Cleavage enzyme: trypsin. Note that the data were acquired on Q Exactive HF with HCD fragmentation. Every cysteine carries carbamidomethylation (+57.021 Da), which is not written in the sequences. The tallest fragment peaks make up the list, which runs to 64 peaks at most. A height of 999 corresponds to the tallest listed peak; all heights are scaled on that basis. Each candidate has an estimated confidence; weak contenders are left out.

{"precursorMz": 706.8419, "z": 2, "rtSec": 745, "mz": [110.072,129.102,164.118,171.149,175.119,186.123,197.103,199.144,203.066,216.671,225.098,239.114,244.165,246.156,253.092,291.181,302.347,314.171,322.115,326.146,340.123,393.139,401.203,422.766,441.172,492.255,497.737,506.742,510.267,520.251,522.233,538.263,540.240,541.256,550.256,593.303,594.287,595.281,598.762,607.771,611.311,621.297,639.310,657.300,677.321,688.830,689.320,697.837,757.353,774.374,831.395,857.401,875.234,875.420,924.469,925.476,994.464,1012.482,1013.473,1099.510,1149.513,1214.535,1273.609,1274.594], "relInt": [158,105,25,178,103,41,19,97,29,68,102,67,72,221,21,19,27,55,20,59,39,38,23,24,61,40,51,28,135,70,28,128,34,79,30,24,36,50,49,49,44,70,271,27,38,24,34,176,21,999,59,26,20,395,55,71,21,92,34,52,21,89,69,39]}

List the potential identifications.
- VVDSHTPSNTEAR (almost certain, 99%)

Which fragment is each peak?
y(1) = 175.12; y(2) = 246.16; y(6) = 677.32; y(7) = 774.37; y(8) = 875.42; y(9) = 1012.48; y(9)^2+ = 506.74; y(10) = 1099.51; y(10)^2+ = 550.26; y(11) = 1214.54; y(11)^2+ = 607.77; y(12)^2+ = 657.30; b(2) = 199.14; b(3) = 314.17; b(4) = 401.20; b(5) = 538.26; b(6) = 639.31; y(7)-NH3 = 757.35; y(9)-H2O = 994.46; y(9)-H2O^2+ = 497.74; y(10)-H2O^2+ = 541.26; y(11)-H2O^2+ = 598.76; b(5)-H2O = 520.25; b(6)-H2O = 621.30; b(11)-H2O = 1149.51; a(2) = 171.15; a(5) = 510.27; a(6) = 611.31; precursor-H2O^2+ = 697.84; internal SH-CO = 197.10; internal DS = 203.07; internal SH = 225.10; internal HT = 239.11; internal DSH-H2O = 322.12; internal SHT = 326.15; internal DSH = 340.12; internal DSHT = 441.17; imm H = 110.07

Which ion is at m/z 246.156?
m/z 246.156 is labelled y(2), which refers to the last 2 residues (AR), charge 1+.